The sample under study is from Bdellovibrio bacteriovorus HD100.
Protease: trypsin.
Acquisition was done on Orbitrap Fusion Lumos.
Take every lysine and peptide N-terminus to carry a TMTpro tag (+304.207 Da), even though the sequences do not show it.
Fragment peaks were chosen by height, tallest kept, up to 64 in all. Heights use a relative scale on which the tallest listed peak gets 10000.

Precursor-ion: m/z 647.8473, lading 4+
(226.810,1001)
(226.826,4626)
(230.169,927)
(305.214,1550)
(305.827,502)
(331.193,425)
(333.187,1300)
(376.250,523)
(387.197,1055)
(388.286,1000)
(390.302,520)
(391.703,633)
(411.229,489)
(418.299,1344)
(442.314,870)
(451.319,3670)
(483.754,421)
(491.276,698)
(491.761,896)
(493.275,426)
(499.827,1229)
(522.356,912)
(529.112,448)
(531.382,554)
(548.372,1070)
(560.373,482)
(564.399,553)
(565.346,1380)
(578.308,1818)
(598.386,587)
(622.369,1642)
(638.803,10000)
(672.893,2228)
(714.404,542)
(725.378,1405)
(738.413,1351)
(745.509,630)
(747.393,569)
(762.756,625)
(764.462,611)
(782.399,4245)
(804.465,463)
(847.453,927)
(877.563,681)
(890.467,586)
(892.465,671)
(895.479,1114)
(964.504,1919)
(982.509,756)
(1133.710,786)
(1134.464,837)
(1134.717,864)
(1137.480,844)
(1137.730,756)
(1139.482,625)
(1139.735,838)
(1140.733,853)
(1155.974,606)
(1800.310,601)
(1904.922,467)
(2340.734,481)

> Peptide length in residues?
Length: 15 residues.

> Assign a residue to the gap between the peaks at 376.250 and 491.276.
The difference is 115.026, which corresponds to aspartate (D), residue mass 115.027.

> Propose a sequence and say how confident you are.
ADSFGLSMMTNMDKK
How sure: 99%

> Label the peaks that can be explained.
305.21 is tag ion | 376.25 is b1 | 442.31 is y2(2+) | 451.32 is y1 | 491.28 is b2 | 499.83 is y3(2+) | 565.35 is y4(2+) | 578.31 is b3 | 622.37 is y5(2+) | 672.89 is y6(2+) | 725.38 is b4 | 738.41 is y7(2+) | 782.40 is b5 | 847.45 is y9(2+) | 895.48 is b6 | 964.50 is b7-18 | 982.51 is b7

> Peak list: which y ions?
y1, y2, y3, y4, y5, y6, y7 and y9.

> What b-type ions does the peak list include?
b1, b2, b3, b4, b5, b6 and b7.

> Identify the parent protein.
Zinc protease (Bd3869, Q6MGQ5), residues 398 to 412.